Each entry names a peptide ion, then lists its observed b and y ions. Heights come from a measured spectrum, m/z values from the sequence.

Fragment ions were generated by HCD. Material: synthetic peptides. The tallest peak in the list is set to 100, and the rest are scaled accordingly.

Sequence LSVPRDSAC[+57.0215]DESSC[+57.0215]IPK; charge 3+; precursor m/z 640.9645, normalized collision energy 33
147.113 18 y1+
201.123 30 b2+
244.166 100 y2+
357.250 6 y3+
517.280 3 y4+
551.253 2 b10++
604.312 8 y5+
659.291 8 b12++
691.344 19 y6+
755.405 4 b7+
811.351 56 y14++
820.387 12 y7+
826.442 17 b8+
860.885 17 y15++
904.401 29 y16++
935.414 11 y8+
986.472 4 b9+
1095.445 3 y9+
1101.499 7 b10+
1230.542 2 b11+
1564.637 7 b14+

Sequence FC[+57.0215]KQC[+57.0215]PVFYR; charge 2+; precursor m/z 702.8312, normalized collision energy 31
175.119 17 y1+
308.106 42 b2+
338.182 12 y2+
436.201 10 b3+
485.234 14 y7++
485.251 14 y3+
549.282 39 y8++
564.260 21 b4+
629.297 33 y9++
681.372 75 y5+
724.291 5 b5+
841.403 87 y6+
969.461 100 y7+
1097.556 56 y8+

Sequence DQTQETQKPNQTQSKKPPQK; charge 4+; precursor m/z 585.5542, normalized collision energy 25
244.093 30 b2+
345.140 8 b3+
460.925 1 y12+++
469.277 2 y4+
503.623 4 y13+++
546.309 3 y14+++
579.992 12 y15+++
602.242 1 b5+
623.006 13 y16+++
665.692 45 y17+++
690.883 10 y12++
699.375 100 y18+++

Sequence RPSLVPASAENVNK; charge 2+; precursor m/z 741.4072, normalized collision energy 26
147.113 30 y1+
254.161 6 b2+
261.156 94 y2+
360.224 20 y3+
454.277 9 b4+
474.267 34 y4+
504.777 30 b10++
553.346 100 b5+
561.799 40 b11++
603.310 9 y5+
611.333 40 b12++
674.347 8 y6+
721.436 16 b7+
761.379 7 y7+
808.468 19 b8+
879.505 30 b9+
929.469 35 y9+
1008.547 60 b10+
1122.590 54 b11+
1221.659 69 b12+
1325.706 12 y13+
1335.702 21 b13+

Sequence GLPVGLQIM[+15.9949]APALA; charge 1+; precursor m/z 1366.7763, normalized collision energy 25
367.234 10 b4+
371.229 30 y4+
442.266 15 y5+
537.340 17 b6+
589.301 14 y6+
665.398 26 b7+
702.385 11 y7+
778.482 45 b8+
830.444 11 y8+
925.518 28 b9+
996.555 100 b10+
1164.645 15 b12+
1196.671 21 y12+
1277.729 11 b13+

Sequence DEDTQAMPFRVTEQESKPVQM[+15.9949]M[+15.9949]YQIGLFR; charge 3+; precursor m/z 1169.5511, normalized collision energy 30
175.119 44 y1+
245.077 27 b2+
322.187 21 y2+
360.104 25 b3+
461.151 36 b4+
492.293 79 y4+
605.377 38 y5+
660.247 100 b6+
733.436 41 y6+
757.878 89 y12++
791.288 37 b7+
821.926 26 y13++
865.442 58 y14++
896.499 42 y7+
1045.478 48 b18++
1318.628 43 y10+
1514.749 93 y12+
1777.770 28 b15+

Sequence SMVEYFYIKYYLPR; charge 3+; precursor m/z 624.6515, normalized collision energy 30
175.119 8 y1+
219.080 51 b2+
272.172 14 y2+
318.148 9 b3+
385.256 9 y3+
420.242 7 y6++
447.191 3 b4+
476.784 4 y7++
548.319 17 y4+
558.316 11 y8++
631.850 24 y9++
711.382 40 y5+
713.382 50 y10++
777.903 65 y11++
827.437 100 y12++
839.477 56 y6+
892.958 3 y13++
952.561 37 y7+
1115.625 19 y8+
1262.693 7 y9+
1425.757 3 y10+

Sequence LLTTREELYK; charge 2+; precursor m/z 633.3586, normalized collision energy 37
147.113 52 y1+
227.175 17 b2+
310.176 36 y2+
328.223 2 b3+
422.232 3 b7++
423.260 6 y3+
469.751 2 y7++
520.275 6 y8++
552.303 2 y4+
576.817 10 y9++
585.372 6 b5+
681.345 2 y5+
714.414 6 b6+
837.446 3 y6+
843.457 100 b7+
938.494 11 y7+
956.541 51 b8+
1039.542 51 y8+
1119.604 17 b9+
1152.626 14 y9+

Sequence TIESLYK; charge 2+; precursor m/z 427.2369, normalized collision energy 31
147.113 18 y1+
215.139 22 b2+
310.176 29 y2+
376.713 2 y6++
423.260 8 y3+
510.292 17 y4+
639.335 100 y5+
752.419 12 y6+